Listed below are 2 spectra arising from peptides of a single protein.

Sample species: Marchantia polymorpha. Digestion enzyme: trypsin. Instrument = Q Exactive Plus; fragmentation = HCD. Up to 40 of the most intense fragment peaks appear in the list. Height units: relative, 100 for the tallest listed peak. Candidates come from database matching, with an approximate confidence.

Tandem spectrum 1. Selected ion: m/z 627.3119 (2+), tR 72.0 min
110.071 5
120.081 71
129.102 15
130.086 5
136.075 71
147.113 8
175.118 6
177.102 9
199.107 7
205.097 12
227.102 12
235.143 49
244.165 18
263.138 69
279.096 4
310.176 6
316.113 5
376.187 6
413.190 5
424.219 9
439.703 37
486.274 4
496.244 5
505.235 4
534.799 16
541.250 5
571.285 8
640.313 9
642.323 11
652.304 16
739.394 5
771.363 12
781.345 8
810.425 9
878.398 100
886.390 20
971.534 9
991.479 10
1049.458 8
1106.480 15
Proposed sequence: VYIPEFESGGR
Conf.: 99%
Assignments:
120.08 F immonium
136.08 Y immonium
175.12 y1
199.11 internal PE-CO
227.10 internal PE
235.14 a2
263.14 b2
439.70 y8 2+
496.24 y9 2+
505.24 y5
652.30 y6
781.35 y7
878.40 y8
991.48 y9

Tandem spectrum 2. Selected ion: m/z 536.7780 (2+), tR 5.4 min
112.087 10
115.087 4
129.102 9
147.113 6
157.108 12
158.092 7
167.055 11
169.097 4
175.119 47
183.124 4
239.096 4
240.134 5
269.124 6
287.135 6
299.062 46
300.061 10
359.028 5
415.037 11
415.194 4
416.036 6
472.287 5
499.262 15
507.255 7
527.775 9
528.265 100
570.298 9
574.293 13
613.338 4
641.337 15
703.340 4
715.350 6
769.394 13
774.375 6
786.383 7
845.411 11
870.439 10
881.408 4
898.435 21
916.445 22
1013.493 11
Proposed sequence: RAAAEAAQER
Conf.: 99%
Assignments:
112.09 R-NH3 immonium
157.11 y1-H2O
158.09 y1-NH3
175.12 y1
287.14 y2-NH3
415.19 y3-NH3
499.26 b5
527.78 precursor-H2O 2+
528.27 precursor-NH3 2+
570.30 b6
574.29 y5
613.34 a7
641.34 b7
703.34 y6
769.39 b8
774.38 y7
845.41 y8
870.44 a9
881.41 b9-NH3
898.44 b9
916.45 y9

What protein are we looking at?
Uncharacterized protein (AXG93_537s1040, A0A176WE81).

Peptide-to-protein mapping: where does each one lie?
RAAAEAAQER (324-333), VYIPEFESGGR (611-621).

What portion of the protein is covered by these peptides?
21 of 757 amino acid residues (3%).